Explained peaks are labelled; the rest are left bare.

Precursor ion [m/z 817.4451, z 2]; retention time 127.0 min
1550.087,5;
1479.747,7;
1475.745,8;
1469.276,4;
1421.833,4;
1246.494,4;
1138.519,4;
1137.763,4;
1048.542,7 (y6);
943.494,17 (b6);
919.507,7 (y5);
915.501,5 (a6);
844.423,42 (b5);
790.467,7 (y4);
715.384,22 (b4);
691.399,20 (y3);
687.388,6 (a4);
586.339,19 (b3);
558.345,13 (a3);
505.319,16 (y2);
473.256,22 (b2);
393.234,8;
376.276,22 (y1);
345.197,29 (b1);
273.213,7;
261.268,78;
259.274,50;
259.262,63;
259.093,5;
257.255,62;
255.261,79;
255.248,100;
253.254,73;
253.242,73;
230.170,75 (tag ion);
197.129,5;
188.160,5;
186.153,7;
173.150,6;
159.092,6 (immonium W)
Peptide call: (tmt)-DQLEEVWEK(tmt)
Assignment confidence: 0.99
Formula: C68[13C]8H118N14[15N]2O23
Monoisotopic mass: 1632.8765 Da
Mass error: -0.5 ppm
Intensity explained: 34%
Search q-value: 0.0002
Neutral mass: 1632.876 Da

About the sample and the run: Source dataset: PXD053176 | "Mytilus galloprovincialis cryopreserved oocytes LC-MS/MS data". Organism: Mytilus galloprovincialis. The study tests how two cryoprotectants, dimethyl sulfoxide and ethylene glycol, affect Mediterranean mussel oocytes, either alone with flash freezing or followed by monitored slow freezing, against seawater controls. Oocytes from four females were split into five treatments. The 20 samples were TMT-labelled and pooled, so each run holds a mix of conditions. Sample conditions: material: oocytes; multiplexed conditions: seawater control, DMSO 1.5 M, ethylene glycol 1.5 M, each cryoprotectant with flash freezing or monitored slow freezing; fraction: 3. Digested with trypsin. The measurements were made on LTQ Orbitrap Elite.